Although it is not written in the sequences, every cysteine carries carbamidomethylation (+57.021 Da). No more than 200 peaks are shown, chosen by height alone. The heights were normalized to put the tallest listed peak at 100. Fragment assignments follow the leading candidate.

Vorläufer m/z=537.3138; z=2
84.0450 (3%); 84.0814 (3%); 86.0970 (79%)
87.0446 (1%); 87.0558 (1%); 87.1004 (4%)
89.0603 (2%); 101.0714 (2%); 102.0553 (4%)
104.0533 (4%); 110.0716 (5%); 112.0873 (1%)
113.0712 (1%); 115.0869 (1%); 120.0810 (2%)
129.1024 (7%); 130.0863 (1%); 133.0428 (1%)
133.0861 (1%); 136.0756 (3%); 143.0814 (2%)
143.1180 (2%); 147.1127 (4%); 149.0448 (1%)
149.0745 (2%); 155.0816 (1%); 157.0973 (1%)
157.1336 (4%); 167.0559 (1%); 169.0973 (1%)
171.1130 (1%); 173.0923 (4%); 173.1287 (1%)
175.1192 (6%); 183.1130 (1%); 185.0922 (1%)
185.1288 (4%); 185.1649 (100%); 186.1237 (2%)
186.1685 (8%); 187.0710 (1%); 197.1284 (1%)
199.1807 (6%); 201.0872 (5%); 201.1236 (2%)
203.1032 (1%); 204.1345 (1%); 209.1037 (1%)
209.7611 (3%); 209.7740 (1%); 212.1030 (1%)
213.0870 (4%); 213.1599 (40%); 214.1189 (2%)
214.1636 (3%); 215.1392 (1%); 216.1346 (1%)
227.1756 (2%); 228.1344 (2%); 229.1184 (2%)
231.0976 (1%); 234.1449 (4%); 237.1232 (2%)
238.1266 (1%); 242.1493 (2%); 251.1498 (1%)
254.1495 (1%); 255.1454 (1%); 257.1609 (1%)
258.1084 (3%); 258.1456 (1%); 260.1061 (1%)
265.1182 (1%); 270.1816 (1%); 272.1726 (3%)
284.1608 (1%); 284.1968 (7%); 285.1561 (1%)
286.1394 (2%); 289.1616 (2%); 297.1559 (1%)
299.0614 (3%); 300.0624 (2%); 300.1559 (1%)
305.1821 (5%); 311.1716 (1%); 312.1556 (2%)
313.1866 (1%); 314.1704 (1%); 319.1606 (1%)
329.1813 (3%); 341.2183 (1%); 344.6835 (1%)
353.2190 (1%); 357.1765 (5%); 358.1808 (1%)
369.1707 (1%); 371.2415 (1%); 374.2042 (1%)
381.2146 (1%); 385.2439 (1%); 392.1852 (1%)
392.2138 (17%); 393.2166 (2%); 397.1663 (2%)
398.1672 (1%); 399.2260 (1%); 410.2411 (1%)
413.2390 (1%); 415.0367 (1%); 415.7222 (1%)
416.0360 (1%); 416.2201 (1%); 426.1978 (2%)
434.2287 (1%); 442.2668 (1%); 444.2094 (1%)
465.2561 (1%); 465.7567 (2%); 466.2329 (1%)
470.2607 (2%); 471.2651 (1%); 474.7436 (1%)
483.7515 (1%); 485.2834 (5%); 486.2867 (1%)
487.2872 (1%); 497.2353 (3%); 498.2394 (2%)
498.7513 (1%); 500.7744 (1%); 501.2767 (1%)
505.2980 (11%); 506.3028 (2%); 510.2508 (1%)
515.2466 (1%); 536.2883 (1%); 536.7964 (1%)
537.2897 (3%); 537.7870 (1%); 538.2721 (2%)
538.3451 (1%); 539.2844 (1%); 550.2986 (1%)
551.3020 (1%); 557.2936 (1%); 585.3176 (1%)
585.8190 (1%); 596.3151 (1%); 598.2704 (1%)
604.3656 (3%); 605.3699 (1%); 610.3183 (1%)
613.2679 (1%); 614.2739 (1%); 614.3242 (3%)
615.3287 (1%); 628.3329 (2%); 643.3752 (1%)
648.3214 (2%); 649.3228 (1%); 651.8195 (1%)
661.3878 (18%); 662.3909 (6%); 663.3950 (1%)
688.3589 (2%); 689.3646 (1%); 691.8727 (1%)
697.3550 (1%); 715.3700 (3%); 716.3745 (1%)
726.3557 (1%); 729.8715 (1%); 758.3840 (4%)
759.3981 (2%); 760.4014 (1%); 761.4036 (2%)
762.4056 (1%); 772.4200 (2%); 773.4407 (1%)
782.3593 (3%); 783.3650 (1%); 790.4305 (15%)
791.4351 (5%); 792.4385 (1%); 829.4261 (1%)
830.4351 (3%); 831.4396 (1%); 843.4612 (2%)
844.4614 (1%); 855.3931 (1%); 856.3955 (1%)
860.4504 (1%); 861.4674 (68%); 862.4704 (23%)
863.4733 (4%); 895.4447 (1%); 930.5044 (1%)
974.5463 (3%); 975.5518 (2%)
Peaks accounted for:
* 147.1127 = y1 +K
* 234.1449 = y2 +S
* 305.1821 = y3 +A
* 392.2138 = y4 +S
* 505.2980 = y5 +I
* 604.3656 = y6 +V
* 661.3878 = y7 +G
* 790.4305 = y8 +E
* 861.4674 = y9 +A
* 974.5463 = y10 +I
* 213.1599 = b2 +VI
* 284.1968 = b3 +A
* 413.2390 = b4 +E
* 470.2607 = b5 +G
* 129.1024 = y1-H2O
* 130.0863 = y1-NH3
* 216.1346 = y2-H2O
* 374.2042 = y4-H2O
* 487.2872 = y5-H2O
* 643.3752 = y7-H2O
* 772.4200 = y8-H2O
* 843.4612 = y9-H2O
* 185.1649 = a2
* 385.2439 = a4
* 442.2668 = a5
* 157.0973 = internal GV
* 157.1336 = internal IA-CO
* 173.0923 = internal AE-CO
* 173.1287 = internal IS-CO
* 183.1130 = internal IS-H2O
* 185.1288 = internal IA
* 187.0710 = internal EG
* 201.0872 = internal AE
* 201.1236 = internal IS
* 258.1084 = internal AEG
* 270.1816 = internal GVI
* 286.1394 = internal EGV
* 314.1704 = internal IAE
* 357.1765 = internal AEGV
* 399.2260 = internal EGVI
* 84.0450 = imm(E-H2O)
* 84.0814 = imm(K-NH3)
* 86.0970 = imm(L/I)
* 102.0553 = imm(E)
* 87.1004 = imm(L/I) M+1
* 186.1685 = a2 M+1
* 214.1636 = b2 M+1
* 358.1808 = internal AEGV M+1
* 393.2166 = y4 M+1
* 471.2651 = b5 M+1
* 506.3028 = y5 M+1
* 605.3699 = y6 M+1
* 662.3909 = y7 M+1
* 663.3950 = y7 M+2
* 791.4351 = y8 M+1
* 792.4385 = y8 M+2
* 844.4614 = y9-H2O M+1
* 862.4704 = y9 M+1
* 863.4733 = y9 M+2
* 975.5518 = y10 M+1
Top candidate: VIAEGVISASK (prob. 99%)
Theoretical neutral mass: 1072.6128 Da
Error: +0.2 ppm
Bond coverage: 10 of 10
Protein's organism: Cupriavidus necator
Precursor neutral mass: 1072.613 Da

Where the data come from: The origin of the sample is Cupriavidus necator H16. Experimental condition: strain: H16 (DSM 428); genome: GCA_000009285.2; material: whole cells; setting: chemostat steady state; medium: minimal medium, ammonium limitation (fructose carbon source); dilution rate: 0.25 per hour. Proteolysis was carried out with trypsin. Measured on Q Exactive HF (HCD).